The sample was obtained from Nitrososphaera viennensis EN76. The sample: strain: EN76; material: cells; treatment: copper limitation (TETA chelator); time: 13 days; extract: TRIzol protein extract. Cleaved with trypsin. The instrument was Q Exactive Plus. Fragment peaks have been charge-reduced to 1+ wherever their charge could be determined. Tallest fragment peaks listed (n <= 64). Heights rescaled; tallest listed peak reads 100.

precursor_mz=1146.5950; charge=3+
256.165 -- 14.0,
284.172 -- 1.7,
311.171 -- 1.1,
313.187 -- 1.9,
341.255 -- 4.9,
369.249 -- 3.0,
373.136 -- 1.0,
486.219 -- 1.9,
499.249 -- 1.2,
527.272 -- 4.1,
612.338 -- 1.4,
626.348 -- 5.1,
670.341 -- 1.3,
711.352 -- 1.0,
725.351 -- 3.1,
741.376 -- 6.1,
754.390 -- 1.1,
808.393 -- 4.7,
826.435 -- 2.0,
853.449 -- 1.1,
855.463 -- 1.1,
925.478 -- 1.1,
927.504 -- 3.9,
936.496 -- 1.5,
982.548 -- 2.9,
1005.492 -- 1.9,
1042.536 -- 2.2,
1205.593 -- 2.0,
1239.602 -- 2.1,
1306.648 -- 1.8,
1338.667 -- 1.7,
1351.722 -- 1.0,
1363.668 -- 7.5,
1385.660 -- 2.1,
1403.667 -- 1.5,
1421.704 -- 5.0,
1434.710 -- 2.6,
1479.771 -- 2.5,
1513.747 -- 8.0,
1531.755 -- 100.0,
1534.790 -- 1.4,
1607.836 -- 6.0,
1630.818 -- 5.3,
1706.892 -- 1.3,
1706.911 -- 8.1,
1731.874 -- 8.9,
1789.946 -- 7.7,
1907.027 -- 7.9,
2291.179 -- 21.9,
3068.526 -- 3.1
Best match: IAAIGGEELKPQGSQQVTVPAGTYDTTVVGWHK
Probability correct: 0.99
Mods: none | Chemical formula: C153H241N41O49 | Precursor error: +0.1 ppm | Explained intensity: 77% | Cleavages seen: 20 of 32 | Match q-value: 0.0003 | Species: Nitrososphaera viennensis | Residues whose order the peaks leave open: I1-A3, G5-E7, L9-K10, P11-S14, T26-V28, G30-W31, H32-K33
Ions assigned: 256.17 is b3, 284.17 is y2, 313.19 is int(AAIG), 341.26 is a4, 369.25 is b4, 373.14 is int(GGEE), 527.27 is y4, 612.34 is b7, 626.35 is y5, 741.38 is b8, 927.50 is y8, 982.55 is b10, 1042.54 is y9, 1205.59 is y10, 1306.65 is y11, 1351.72 is b14, 1363.67 is y12, 1434.71 is y13, 1479.77 is b15, 1513.75 is y14-H2O, 1531.76 is y14, 1607.84 is b16, 1630.82 is y15, 1706.91 is b17, 1731.87 is y16, 1789.95 is b18-H2O, 1907.03 is b19